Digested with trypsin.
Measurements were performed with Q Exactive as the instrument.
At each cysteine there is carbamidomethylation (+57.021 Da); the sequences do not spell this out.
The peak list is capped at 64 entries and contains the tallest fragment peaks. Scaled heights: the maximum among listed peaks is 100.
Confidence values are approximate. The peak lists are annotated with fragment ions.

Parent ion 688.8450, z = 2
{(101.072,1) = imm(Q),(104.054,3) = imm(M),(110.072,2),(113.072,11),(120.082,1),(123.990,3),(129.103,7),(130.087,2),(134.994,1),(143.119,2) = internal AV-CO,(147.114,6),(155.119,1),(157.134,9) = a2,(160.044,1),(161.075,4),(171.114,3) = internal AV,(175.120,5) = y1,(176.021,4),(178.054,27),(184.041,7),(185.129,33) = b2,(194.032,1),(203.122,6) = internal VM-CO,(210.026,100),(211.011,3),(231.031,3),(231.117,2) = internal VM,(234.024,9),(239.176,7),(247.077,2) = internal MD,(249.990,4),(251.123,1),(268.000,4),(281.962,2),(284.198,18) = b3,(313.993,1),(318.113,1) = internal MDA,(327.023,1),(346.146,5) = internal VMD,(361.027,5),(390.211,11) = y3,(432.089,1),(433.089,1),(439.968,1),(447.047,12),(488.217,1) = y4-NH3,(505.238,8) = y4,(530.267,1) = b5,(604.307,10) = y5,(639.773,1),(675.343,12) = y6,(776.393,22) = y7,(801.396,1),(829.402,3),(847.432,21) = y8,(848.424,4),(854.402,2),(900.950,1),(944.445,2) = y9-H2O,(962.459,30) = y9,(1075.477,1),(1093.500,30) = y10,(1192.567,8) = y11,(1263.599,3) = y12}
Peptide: LAVMDATAVDSQR
Estimated probability: 0.99
Not ruled out: none found
Formula: C56H97N17O21S
Theoretical neutral mass: 1375.6766 Da
Error: -0.8 ppm
Intensity explained: 50%
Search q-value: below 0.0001
Measured neutral mass: 1375.675 Da
Order not shown by the fragments: S11-Q12